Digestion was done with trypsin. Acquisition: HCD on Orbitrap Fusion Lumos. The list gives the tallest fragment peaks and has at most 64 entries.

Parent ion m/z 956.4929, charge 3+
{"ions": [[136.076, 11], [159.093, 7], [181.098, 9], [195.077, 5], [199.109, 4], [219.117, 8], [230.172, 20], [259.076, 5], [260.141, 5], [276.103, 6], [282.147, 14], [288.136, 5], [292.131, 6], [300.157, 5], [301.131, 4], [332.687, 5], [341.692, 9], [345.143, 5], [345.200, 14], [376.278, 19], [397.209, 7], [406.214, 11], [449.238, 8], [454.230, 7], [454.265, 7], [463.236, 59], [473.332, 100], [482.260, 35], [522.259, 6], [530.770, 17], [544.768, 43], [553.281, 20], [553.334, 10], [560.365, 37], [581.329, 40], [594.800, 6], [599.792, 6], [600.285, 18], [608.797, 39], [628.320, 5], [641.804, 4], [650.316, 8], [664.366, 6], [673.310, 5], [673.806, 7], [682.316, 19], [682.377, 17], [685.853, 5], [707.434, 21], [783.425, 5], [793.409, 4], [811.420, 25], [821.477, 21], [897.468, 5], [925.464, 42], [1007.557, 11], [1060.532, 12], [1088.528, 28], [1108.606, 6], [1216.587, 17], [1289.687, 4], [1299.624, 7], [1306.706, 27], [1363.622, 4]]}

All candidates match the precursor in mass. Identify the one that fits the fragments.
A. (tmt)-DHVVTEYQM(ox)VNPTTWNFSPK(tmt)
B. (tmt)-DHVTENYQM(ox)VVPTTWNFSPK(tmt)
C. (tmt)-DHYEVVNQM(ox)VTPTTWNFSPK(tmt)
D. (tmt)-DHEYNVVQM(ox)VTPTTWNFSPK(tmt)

(B)

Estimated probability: 0.99
Matched peaks:
  473.332 y2
  463.236 b6++
  544.768 b7++
  925.464 b6
  581.329 b3
  608.797 b8++
  560.365 y3
  482.260 b2
  1088.528 b7
  1306.706 y9
  811.420 b5
  821.477 y5
  707.434 y4
  230.172 intact tag
  682.316 b9++
  376.278 y1
  600.285 b8-NH3++
  682.377 b4
  1216.587 b8
  345.200 b1
  282.147 internal PTT-H2O
  1060.532 a7
  1007.557 y6
  406.214 b5++
  136.076 immonium Y
  553.334 a3
  341.692 b4++
  181.098 internal PT-H2O
  397.209 b5-H2O++
  673.806 b9-NH3++
  1299.624 b9-CH4SO
  454.230 b6-H2O++
  159.093 immonium W
  454.265 a2
  276.103 internal QM(ox)
  292.131 internal YQ
  599.792 b8-H2O++
  664.366 b4-H2O
  1108.606 y7
  897.468 a6
  332.687 b4-H2O++
  673.310 b9-H2O++
  300.157 internal PTT
  345.143 internal TEN
  260.141 internal TW-CO
  288.136 internal TW
  783.425 a5
  793.409 b5-H2O
  199.109 internal PT
  1363.622 b9
  1289.687 y9-NH3
  301.131 internal WN